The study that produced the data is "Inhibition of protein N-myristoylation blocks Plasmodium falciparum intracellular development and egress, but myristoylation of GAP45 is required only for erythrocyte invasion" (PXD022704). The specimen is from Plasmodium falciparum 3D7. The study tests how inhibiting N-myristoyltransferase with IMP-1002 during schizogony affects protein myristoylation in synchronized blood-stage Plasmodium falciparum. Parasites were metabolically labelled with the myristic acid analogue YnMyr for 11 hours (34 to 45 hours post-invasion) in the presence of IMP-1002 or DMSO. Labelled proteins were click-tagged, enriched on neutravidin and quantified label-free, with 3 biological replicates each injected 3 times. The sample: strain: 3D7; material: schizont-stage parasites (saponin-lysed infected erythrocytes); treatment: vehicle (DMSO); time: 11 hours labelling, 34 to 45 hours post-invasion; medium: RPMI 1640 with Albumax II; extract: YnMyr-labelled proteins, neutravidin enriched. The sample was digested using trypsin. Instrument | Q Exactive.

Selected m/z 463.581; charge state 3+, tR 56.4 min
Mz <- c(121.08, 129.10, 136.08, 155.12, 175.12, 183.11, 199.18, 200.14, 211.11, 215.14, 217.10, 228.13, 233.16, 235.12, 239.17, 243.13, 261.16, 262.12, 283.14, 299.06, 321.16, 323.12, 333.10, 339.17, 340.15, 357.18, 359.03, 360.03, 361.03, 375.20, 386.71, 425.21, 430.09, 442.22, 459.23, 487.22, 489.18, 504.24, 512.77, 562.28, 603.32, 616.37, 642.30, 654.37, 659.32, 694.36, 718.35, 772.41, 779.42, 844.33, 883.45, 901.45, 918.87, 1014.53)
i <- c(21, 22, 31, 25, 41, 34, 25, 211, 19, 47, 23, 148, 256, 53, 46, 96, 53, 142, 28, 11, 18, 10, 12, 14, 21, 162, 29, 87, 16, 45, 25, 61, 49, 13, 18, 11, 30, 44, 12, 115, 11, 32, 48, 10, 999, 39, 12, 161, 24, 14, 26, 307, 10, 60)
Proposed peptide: IFNIEIPHSYR [secure, 99%]
Formula: C65H97N17O17
Calculated mass: 1387.7248 Da
Cleavages seen: 8 of 10
Protein: Phosphatidylserine decarboxylase proenzyme (PF3D7_0927900, Q8I2N0)
Residues: 72-82
Residues whose order the peaks leave open: I1-F2, S9-Y10
Fragment ions:
| m/z | ion |
|---|---|
| 175.12 | y1+ |
| 425.21 | y3+ |
| 562.28 | y4+ |
| 659.32 | y5+ |
| 772.41 | y6+ |
| 386.71 | y6++ |
| 901.45 | y7+ |
| 1014.53 | y8+ |
| 261.16 | b2+ |
| 375.20 | b3+ |
| 642.30 | y5-NH3+ |
| 883.45 | y7-H2O+ |
| 442.22 | y7-H2O++ |
| 233.16 | a2+ |
| 200.14 | int(NI-CO) |
| 215.14 | int(IE-CO) |
| 228.13 | int(NI) |
| 235.12 | int(PH) |
| 243.13 | int(IE) |
| 262.12 | int(FN) |
| 339.17 | int(NIE-H2O) |
| 357.18 | int(NIE) |
| 504.24 | int(FNIE) |
| 136.08 | Imm-Y |